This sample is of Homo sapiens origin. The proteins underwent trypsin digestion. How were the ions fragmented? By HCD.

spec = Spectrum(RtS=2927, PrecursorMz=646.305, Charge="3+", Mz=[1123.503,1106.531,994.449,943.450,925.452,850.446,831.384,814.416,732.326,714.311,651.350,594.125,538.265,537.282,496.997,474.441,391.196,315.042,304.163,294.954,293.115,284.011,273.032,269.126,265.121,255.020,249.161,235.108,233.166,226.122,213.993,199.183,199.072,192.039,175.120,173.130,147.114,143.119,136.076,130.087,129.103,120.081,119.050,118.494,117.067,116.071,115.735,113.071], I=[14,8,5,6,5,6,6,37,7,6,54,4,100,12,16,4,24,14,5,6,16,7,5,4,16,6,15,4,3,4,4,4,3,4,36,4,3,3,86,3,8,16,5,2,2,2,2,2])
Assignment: SGQDDKTVYEYLFSQ(+0.98)R (prob. 0.99)
Chemical formula: C85H125N21O31 | Monoisotopic mass: 1935.8850 Da | Matched intensity: 75% | Taxon: Homo sapiens | Order not fixed by the main ion series: G2-T7
Fragment matches:
| m/z | ion |
|---|---|
| 538.265 | y4+ |
| 136.076 | Imm-Y |
| 651.350 | y5+ |
| 814.416 | y6+ |
| 175.120 | y1+ |
| 391.196 | y3+ |
| 293.115 | internal YE |
| 120.081 | Imm-F |
| 265.121 | internal YE-CO |
| 1123.503 | b10+ |
| 1106.531 | y8+ |
| 732.326 | b7+ |
| 714.311 | b7-H2O+ |
| 831.384 | b8+ |
| 943.450 | y7+ |
| 925.452 | y15++ |
| 994.449 | b9+ |
| 304.163 | y2+ |
| 235.108 | internal FS |
| 117.067 | a2+ |